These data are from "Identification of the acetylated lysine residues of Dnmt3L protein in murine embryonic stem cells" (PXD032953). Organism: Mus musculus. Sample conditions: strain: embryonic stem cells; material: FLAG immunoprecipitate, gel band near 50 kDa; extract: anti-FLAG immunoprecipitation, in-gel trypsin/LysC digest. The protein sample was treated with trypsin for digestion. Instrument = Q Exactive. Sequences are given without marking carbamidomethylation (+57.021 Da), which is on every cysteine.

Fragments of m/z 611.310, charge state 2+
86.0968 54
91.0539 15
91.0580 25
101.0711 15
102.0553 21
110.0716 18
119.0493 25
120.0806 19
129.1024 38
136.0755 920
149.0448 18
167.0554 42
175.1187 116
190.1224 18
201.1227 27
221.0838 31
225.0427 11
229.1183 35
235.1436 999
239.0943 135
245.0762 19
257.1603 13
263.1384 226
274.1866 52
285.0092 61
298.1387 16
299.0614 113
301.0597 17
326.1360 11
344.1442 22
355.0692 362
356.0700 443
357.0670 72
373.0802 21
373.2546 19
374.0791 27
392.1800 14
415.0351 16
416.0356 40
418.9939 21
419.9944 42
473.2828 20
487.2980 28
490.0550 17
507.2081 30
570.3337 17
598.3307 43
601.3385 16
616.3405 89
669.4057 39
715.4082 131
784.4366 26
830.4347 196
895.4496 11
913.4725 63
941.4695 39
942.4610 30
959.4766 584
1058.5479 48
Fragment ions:
175.1187  y1 +R
274.1866  y2 +V
373.2546  y3 +V
487.2980  y4 +N
616.3405  y5 +T[Formyl]
715.4082  y6 +V
830.4347  y7 +D
959.4766  y8 +E
1058.5479  y9 +V
263.1384  b2 +YV
392.1800  b3 +E
507.2081  b4 +D
257.1603  y2-NH3
598.3307  y5-H2O
941.4695  y8-H2O
235.1436  a2
201.1227  int(VE-CO)
229.1183  int(VE)
245.0762  int(ED)
326.1360  int(VED-H2O)
344.1442  int(VED)
102.0553  imm. E
136.0755  imm. Y
Putative IDs:
1. YVEDVT[Formyl]NVVR (confidence 90%)
Modifications: formylation on T6
Molecular formula: C53H84N14O19
Cleavages seen: 9 of 9
Protein: DNA (cytosine-5)-methyltransferase 3-like (Dnmt3l, Q9CWR8)